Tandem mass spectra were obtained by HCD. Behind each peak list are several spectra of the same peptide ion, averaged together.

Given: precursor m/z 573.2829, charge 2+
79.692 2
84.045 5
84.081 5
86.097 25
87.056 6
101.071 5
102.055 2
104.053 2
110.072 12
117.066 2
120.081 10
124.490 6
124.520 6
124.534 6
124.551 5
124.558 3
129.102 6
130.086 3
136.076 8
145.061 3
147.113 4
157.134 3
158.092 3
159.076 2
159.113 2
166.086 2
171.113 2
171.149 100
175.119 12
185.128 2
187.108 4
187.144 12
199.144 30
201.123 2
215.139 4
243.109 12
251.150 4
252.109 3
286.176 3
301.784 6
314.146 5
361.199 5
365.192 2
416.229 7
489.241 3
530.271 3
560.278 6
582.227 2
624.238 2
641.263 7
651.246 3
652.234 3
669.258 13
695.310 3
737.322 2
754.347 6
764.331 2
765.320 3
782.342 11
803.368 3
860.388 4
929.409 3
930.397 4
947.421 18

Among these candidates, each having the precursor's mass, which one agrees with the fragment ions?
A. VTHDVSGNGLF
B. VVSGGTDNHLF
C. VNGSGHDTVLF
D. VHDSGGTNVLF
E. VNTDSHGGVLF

(B)

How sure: near certain
Ion assignments: y1 at 166.086, y3 at 416.229, y4 at 530.271, y7 at 803.368, y8 at 860.388, y9 at 947.421, b2 at 199.144, b3 at 286.176, y5-H2O++ at 314.146, y9-H2O at 929.409, y9-NH3 at 930.397, a2 at 171.149, int. SG-CO at 117.066, int. SG at 145.061, int. GT at 159.076, int. VS-CO at 159.113, int. VS at 187.108, int. HL at 251.150, int. NH at 252.109, int. NHL at 365.192, imm. L/I at 86.097, imm. N at 87.056, imm. H at 110.072, imm. F at 120.081